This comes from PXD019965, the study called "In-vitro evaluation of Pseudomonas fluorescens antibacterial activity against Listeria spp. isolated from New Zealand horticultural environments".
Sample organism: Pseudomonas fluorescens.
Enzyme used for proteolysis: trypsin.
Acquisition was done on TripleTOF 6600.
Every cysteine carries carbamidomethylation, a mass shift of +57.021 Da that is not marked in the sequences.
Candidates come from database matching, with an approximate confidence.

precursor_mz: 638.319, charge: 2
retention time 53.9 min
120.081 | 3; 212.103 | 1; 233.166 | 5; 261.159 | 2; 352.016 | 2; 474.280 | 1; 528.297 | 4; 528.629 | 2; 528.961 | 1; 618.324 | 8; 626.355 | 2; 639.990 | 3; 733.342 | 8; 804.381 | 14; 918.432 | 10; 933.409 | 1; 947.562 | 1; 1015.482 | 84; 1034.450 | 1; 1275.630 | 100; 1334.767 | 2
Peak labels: y6 (618.324), y7 (733.342), y8 (804.381), y9 (918.432), y10 (1015.482), b2 (261.159), a2 (233.166), precursor (1275.630), PN internal (212.103), imm(F) (120.081)
Matches:
1. FLPNADGSIGER (prob. 90%)
Theoretical neutral mass: 1274.6255 Da | Matched intensity: 92% | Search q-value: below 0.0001 | Neutral mass: 1274.623 Da | Residues the ladder does not order: F1-L2, G7-R12